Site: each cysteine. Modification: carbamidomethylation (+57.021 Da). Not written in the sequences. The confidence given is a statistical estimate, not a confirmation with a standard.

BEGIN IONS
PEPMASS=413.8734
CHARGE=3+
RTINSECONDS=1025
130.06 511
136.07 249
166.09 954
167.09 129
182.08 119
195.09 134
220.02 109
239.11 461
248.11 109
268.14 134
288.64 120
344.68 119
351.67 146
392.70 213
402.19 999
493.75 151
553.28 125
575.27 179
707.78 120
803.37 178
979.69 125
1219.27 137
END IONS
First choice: THAGAHLDLSAF
P(correct): 90%
Calculated mass: 1238.6044 Da; Protein match: Splicing factor 3A subunit 3 (Sf3a3, Q9D554); Residues: 238-249
Marked peaks: 166.09 (y1+); 239.11 (b2+); 344.68 (b7++); 392.70 (y7-H2O++); 402.19 (b8++); 575.27 (b6+); 803.37 (b8+)

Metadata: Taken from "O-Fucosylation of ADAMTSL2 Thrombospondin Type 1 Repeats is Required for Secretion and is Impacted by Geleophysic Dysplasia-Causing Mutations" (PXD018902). Taxon: Mus musculus. The sample: strain: HEK293T (expression host); material: purified recombinant ADAMTSL2-Myc-6xHis protein. Proteolysis: chymotrypsin. The instrument was Q Exactive, and the fragmentation method was HCD.